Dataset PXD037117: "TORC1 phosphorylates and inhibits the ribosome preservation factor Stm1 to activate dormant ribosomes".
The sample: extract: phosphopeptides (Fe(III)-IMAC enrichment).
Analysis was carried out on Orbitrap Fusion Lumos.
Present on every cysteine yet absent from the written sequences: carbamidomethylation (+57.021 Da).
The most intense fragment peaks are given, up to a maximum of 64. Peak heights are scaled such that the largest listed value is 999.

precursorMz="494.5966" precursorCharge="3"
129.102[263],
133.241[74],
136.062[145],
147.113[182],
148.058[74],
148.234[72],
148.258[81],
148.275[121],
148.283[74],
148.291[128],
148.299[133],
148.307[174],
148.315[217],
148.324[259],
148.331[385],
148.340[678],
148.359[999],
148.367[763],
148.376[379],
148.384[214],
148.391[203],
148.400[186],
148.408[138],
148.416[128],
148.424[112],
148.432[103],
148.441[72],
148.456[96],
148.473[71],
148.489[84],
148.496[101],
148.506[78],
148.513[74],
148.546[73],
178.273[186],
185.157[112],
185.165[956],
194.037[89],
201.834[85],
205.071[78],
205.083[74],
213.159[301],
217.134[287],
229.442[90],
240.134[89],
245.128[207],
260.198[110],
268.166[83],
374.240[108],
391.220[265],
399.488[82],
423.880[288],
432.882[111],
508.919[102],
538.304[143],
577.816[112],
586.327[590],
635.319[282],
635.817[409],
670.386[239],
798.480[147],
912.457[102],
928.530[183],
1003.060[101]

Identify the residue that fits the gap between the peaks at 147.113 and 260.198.
The step is 113.085; leucine or isoleucine (L/I) has residue mass 113.084 and matches it.

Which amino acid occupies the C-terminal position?
K, that is, lysine.

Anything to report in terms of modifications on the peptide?
Yes. Modification(s): phosphorylation on S7.

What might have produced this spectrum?
LVPFEKS[Phospho]NINLK (high, 99%)

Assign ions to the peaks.
129.102 [y1-H2O+], 147.113 [y1+], 185.165 [a2+], 213.159 [b2+], 260.198 [y2+], 374.240 [y3+], 423.880 [y10+++], 586.327 [b5+], 635.319 [y10++], 635.817 [y10++ isotope], 670.386 [y6-H3PO4+], 798.480 [y7-H3PO4+]